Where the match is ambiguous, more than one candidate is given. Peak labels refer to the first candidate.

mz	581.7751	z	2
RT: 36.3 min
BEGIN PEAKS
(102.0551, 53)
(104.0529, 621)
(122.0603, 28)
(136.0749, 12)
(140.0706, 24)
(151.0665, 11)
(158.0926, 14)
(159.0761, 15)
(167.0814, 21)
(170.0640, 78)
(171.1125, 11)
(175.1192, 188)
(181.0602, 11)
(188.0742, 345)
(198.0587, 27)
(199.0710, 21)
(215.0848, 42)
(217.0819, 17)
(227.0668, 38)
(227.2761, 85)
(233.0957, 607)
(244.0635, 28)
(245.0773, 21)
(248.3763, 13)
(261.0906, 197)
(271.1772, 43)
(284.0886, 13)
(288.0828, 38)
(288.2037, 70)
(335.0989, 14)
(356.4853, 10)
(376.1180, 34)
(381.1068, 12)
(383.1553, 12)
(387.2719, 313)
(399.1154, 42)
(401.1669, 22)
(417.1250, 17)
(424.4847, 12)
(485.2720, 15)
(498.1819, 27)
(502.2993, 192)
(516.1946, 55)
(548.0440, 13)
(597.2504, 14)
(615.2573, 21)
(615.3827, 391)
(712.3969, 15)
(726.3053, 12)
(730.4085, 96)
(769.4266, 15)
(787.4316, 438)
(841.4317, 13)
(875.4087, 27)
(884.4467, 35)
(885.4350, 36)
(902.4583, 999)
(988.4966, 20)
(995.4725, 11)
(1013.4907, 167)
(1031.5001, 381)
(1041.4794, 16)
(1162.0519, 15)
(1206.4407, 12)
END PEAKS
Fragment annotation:
175.1192 y1 +R
288.2037 y2 +L
387.2719 y3 +V
502.2993 y4 +D
615.3827 y5 +L
730.4085 y6 +D
787.4316 y7 +G
902.4583 y8 +D
1031.5001 y9 +E
261.0906 b2 +ME
376.1180 b3 +D
158.0926 y1-NH3
271.1772 y2-NH3
485.2720 y4-NH3
712.3969 y6-H2O
769.4266 y7-H2O
884.4467 y8-H2O
885.4350 y8-NH3
1013.4907 y9-H2O
233.0957 a2
217.0819 int ED-CO
227.0668 int ED-H2O
245.0773 int ED
288.0828 int DGD
401.1669 int DGDL
417.1250 int EDGD
102.0551 Imm-E
104.0529 Imm-M
Candidates:
* MEDGDLDVLR (99%)
PTMs: none; Mass error: +1.8 ppm; Bond coverage: 9 of 9; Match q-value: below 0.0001; Order not fixed by the main ion series: none

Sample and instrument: The enzyme used for digestion was trypsin. For these spectra the fragmentation method was HCD.